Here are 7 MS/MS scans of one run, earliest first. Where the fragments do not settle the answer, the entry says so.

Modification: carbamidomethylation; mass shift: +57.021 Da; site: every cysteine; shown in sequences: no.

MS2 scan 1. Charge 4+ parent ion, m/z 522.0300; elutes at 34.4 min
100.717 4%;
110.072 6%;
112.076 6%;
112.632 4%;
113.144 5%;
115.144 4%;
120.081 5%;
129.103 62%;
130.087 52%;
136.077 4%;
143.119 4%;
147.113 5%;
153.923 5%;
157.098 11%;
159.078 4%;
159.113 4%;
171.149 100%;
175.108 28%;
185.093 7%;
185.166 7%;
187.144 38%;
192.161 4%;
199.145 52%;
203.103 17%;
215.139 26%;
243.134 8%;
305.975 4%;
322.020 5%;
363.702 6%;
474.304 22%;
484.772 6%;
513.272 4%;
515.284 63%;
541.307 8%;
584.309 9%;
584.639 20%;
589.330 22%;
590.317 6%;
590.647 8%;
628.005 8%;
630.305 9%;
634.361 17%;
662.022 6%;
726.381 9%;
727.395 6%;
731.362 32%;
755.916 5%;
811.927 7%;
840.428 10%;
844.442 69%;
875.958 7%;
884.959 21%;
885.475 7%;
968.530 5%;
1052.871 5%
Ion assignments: y4 at 474.304; y5 +D at 589.330; y6 +H at 726.381; y6^2 at 363.702; y7 +N at 840.428; y8 +K at 968.530; y8^2 at 484.772; y9^2 +L at 541.307; y11^2 +SV at 634.361; y13^2 +DK at 755.916; y15^2 +EE at 884.959; y15^3 at 590.317; y16^3 +I at 628.005; b2 +TT at 203.103; y14-NH3^2 at 811.927; y15-H2O^2 at 875.958; b2-H2O at 185.093; a2 at 175.108; H immonium at 110.072; y15^3 13C at 590.647
Possible sequences: {"TTIEEDKSVLKNHDLSVR at M+1": "high, 99%"}
Modifications: none; Chemical formula: C88H150N26O32; Organism: Homo sapiens

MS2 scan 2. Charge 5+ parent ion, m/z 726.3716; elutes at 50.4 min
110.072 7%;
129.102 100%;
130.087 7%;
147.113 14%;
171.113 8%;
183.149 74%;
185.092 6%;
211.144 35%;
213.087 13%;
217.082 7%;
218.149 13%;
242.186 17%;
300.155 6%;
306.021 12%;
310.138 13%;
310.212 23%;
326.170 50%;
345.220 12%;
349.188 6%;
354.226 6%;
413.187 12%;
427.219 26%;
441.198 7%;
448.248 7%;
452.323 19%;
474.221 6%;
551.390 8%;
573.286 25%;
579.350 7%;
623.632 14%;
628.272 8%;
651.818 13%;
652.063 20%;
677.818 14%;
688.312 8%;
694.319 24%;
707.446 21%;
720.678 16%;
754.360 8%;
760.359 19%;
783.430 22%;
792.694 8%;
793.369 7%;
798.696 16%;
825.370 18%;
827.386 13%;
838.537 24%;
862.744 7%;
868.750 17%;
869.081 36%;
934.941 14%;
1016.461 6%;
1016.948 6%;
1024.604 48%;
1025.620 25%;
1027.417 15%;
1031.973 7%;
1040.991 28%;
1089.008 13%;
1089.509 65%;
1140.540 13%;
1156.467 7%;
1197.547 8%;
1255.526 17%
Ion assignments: y1 +K at 147.113; y2 +A at 218.149; y3 +M at 349.188; y5 +SH at 573.286; y6 +D at 688.312; y7 +H at 825.370; y7^2 at 413.187; y9 +SN[Deamidated] at 1027.417; y10 +E at 1156.467; y11 +V at 1255.526; y11^2 at 628.272; y12^2 +V at 677.818; y15^2 +EGI at 827.386; y17^2 +SK at 934.941; y17^3 at 623.632; y19^2 +PD at 1040.991; y19^3 at 694.319; y20^2 +P at 1089.509; y21^3 +T at 760.359; y22^2 +D at 1197.547; y22^3 at 798.696; y24^3 +PL at 868.750; b2 +KI at 242.186; b4 +PI at 452.323; b5 +V at 551.390; b8 +SSL at 838.537; b10 +AD at 1024.604; y1-H2O at 129.102; y1-NH3 at 130.087; y14-NH3^2 at 754.360; y19-H2O^2 at 1031.973; b7-H2O at 707.446; b7-H2O^2 at 354.226; int GI at 171.113; int IP-CO at 183.149; int DP-CO at 185.092; int IP at 211.144; int DP at 213.087; int DT at 217.082; int LAD at 300.155; int PPD at 310.138; int PIV at 310.212; int DPL at 326.170; int PLDT at 427.219; int DPLD at 441.198; H immonium at 110.072; y24^3 13C at 869.081
Possible sequences: {"KIPIVSSLADPLDTPPDSKEGIVVESN[Deamidated]HDSHMAK": "high, 98%"}
Modifications: deamidation on N27; Chemical formula: C157H255N41O55S; Organism: Homo sapiens

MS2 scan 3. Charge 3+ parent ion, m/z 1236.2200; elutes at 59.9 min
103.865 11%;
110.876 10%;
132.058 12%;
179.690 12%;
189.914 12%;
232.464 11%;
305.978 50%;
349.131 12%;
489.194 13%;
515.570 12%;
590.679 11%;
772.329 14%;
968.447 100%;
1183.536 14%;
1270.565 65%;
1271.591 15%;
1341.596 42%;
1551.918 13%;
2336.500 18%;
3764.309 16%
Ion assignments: y6 at 772.329; y8 +PV at 968.447; y10 +SQ at 1183.536; y11 +S at 1270.565; y12 +A at 1341.596; b5 at 489.194
Possible sequences: {"STDNAFENPFFKDSFGSSQASVASSQPVSSEMYR at M+2": "low, 40%", "STDNAFEN[Deamidated]PFFKDSFGSSQASVASSQPVSSEMYR at M+1": "very low, 10%", "another sequence or form": "low, 50%"}

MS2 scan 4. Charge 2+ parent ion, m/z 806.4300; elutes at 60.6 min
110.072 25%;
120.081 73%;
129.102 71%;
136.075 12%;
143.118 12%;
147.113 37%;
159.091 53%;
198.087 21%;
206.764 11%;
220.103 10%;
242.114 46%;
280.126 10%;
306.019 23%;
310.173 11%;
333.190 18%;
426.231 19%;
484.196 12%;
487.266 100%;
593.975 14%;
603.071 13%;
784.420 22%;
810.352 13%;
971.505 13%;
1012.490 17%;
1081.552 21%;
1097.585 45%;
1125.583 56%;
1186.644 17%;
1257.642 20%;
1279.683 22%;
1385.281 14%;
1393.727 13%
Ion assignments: y1 +K at 147.113; y2 +W at 333.190; y4 +PG at 487.266; y10 at 1186.644; y11 +A at 1257.642; b2 +[Delta:H(2)C(2)]-TN at 242.114; b4 +LA at 426.231; b9 at 1012.490; b10 +L at 1125.583; b12 +PG at 1279.683; y1-H2O at 129.102; a10 at 1097.585; W immonium at 159.091
Possible sequences: {"[Delta:H(2)C(2)]-TNLAMMRPALPGWK": "medium, 75%", "another sequence or form": "very low, 25%"}

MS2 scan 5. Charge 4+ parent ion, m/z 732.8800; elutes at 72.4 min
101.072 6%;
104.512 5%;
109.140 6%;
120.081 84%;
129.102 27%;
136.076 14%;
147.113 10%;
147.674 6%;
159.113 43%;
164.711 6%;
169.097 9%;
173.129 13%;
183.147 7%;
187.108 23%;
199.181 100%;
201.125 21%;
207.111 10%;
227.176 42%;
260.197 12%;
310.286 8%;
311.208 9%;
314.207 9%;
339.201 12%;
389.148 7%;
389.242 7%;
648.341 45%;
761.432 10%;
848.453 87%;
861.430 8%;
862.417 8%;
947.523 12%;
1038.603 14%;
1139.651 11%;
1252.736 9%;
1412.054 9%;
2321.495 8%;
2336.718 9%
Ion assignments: y1 +K at 147.113; y2 +L at 260.197; y3 +E at 389.242; y5 +MQ at 648.341; y6 +L at 761.432; y7 +S at 848.453; y8 +V at 947.523; b2 +IL at 227.176; b3 +S at 314.207; y1-H2O at 129.102; a2 at 199.181; int SV-CO at 159.113; int SV-H2O at 169.097; int LS-CO at 173.129; int SV at 187.108; int LS at 201.125; int MQE at 389.148; Q immonium at 101.072; F immonium at 120.081
Possible sequences: {"ILSVADSNKDGKISFEEFVSLMQELK at M+1": "low, 50%", "ILSVADSN[Deamidated]KDGKISFEEFVSLMQELK": "low, 40%"}
Organism: Homo sapiens

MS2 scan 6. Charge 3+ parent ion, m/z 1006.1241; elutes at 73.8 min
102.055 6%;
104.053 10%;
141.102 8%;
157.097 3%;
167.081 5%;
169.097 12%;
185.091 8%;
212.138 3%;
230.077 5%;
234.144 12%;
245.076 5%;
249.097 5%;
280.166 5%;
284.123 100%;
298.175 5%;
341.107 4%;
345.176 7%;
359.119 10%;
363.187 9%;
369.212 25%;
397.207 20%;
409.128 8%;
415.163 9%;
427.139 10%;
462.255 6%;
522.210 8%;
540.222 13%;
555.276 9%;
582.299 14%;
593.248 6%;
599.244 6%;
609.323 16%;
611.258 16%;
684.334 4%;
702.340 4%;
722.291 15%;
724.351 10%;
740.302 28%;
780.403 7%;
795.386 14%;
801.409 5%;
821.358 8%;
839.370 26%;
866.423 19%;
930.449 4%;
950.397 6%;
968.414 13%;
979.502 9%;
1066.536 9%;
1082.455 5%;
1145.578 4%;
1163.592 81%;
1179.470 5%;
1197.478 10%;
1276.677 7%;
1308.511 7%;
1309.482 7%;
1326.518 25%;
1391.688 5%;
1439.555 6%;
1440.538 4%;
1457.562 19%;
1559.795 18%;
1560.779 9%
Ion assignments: y2 +SK at 234.144; y3 +E at 363.187; y4 +V at 462.255; y5 +F at 609.323; y6 +D at 724.351; y7 +A at 795.386; y8 +A at 866.423; y9 +L at 979.502; y10 +S at 1066.536; y11 +P at 1163.592; y11^2 at 582.299; y12 +L at 1276.677; y15 +PAD at 1559.795; y15^2 at 780.403; b3 +[Acetyl]-SHC at 427.139; b4 +I at 540.222; b5 +A at 611.258; b6 +E at 740.302; b7 +V at 839.370; b8 +E at 968.414; b9 +N at 1082.455; b10 +D at 1197.478; b10^2 at 599.244; b11 +E at 1326.518; b12 +M at 1457.562; y3-H2O at 345.176; y11-H2O at 1145.578; b2-H2O at 249.097; b3-H2O at 409.128; b4-H2O at 522.210; b5-H2O at 593.248; b6-H2O at 722.291; b7-H2O at 821.358; b8-H2O at 950.397; b10-H2O at 1179.470; b11-H2O at 1308.511; b12-H2O at 1439.555; b12-NH3 at 1440.538; a1 at 102.055; int PA-CO at 141.102; int PS-CO at 157.097; int PS-H2O at 167.081; int PA at 169.097; int PS at 185.091; int ND at 230.077; int DE at 245.076; int LPS-H2O at 280.166; int PAD at 284.123; int LPS at 298.175; int END-H2O at 341.107; int END at 359.119; int PSLA at 369.212; int PADL at 397.207; int MPAD at 415.163; int PSLAAD at 555.276; M immonium at 104.053
Possible sequences: {"[Acetyl]-SHCIAEVENDEMPADLPSLAADFVESK": "fairly high, 90%"}
Modifications: acetylation on the N-terminus; Chemical formula: C128H198N32O48S2; Organism: Homo sapiens

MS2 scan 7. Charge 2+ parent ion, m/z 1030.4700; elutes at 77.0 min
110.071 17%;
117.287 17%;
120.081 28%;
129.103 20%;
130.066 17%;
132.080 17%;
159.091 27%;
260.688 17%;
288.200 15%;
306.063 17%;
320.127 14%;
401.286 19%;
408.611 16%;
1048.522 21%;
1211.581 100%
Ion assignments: y2 +LR at 288.200; y3 +L at 401.286; y8 at 1048.522; y9 +Y at 1211.581; int GDF at 320.127; F immonium at 120.081; W immonium at 159.091
Possible sequences: {"GWGEGDFVYQCMEVLLR at M+1": "fairly high, 85%", "another sequence or form": "very low, 15%"}
Modifications: only the fixed ones; Chemical formula: C92H135N23O27S2; Organism: Homo sapiens

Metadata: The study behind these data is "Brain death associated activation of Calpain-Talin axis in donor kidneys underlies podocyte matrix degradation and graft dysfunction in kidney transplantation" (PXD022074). Species: Homo sapiens. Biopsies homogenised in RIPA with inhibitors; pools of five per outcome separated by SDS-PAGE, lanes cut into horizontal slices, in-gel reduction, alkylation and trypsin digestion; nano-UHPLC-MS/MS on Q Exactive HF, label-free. Sample details: run type: fraction series; material: kidney cortex biopsy, pooled; fraction: gel slice 11. The sample was digested using trypsin. Source instrument: Q Exactive HF.